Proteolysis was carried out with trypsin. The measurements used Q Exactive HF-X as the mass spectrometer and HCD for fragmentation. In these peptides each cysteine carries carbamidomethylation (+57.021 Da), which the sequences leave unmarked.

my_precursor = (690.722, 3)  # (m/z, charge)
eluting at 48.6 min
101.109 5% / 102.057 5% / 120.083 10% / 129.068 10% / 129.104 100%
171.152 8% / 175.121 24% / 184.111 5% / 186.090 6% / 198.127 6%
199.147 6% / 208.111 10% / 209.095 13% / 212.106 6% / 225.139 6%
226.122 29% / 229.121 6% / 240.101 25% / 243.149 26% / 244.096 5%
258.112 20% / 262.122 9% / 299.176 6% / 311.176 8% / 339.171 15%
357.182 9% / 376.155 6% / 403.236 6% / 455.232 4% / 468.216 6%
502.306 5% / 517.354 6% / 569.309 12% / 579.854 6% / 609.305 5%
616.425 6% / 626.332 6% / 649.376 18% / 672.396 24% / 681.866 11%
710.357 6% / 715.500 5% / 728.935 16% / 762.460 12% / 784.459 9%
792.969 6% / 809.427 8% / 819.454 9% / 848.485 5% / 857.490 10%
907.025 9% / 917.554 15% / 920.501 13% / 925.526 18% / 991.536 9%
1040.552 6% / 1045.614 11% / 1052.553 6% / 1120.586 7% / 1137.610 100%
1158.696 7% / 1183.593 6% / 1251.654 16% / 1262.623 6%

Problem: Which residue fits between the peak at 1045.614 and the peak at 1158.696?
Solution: The gap comes to 113.082. The residue that fits is leucine or isoleucine (L/I), residue mass 113.084.

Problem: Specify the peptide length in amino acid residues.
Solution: Peptide length = 18 residues.

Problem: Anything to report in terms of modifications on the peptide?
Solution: No.

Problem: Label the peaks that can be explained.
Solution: 175.121 y1, 517.354 y4, 616.425 y5, 917.554 y8, 1045.614 y9, 1158.696 y10, 579.854 y10++, 672.396 y12++, 728.935 y13++, 792.969 y14++, 857.490 y15++, 907.025 y16++, 258.112 b2, 357.182 b3, 784.459 y14-NH3++, 848.485 y15-H2O++, 240.101 b2-H2O, 339.171 b3-H2O, 468.216 b4-H2O, 102.057 a1, 299.176 QLG internal, 101.109 imm. K

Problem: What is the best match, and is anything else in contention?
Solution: EQVEQLGQLQSDVVTLKR, very strong
Further peaks fit a co-eluting peptide: KNPDYIFVIDR (2+, m/z 690.38): 243.149 b2, 403.236 y3, 455.232 b4, 502.306 y4, 649.376 y5, 762.460 y6, 925.526 y7, 1040.552 y8, 1137.610 y9, 1251.654 y10